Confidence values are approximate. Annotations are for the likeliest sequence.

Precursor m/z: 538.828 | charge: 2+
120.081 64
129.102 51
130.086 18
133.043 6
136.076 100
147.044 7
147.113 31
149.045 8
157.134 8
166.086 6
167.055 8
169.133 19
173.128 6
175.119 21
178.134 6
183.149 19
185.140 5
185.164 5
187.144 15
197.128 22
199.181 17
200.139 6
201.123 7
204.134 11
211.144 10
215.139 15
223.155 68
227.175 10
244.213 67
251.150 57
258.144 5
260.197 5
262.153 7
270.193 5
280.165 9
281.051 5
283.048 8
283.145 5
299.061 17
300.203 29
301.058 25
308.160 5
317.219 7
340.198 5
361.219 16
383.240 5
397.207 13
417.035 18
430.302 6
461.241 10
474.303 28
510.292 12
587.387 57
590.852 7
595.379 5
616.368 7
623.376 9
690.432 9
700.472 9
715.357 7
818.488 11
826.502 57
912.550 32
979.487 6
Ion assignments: 129.102 (y1-H2O+), 130.086 (y1-NH3+), 147.113 (y1+), 204.134 (y2+), 223.155 (a2+), 251.150 (b2+), 317.219 (y3+), 397.207 (int PLGE), 430.302 (y4+), 510.292 (int PLGEL), 616.368 (y6+), 623.376 (int PLGELL), 826.502 (y8+)
Candidates, best first:
1) HLPLGELLGK [high, 99%]
PTMs: none; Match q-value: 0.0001

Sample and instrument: The origin of the sample is Entamoeba histolytica HM-1:IMSS. Conditions of this sample: strain: HM-1:IMSS; material: trophozoites; genotype: empty vector (pEhEx-HA mock); treatment: DSP crosslinking; medium: BIS medium; extract: anti-HA co-immunoprecipitation eluate. The peptides come from proteins digested with trypsin. Instrument = Orbitrap Fusion Lumos.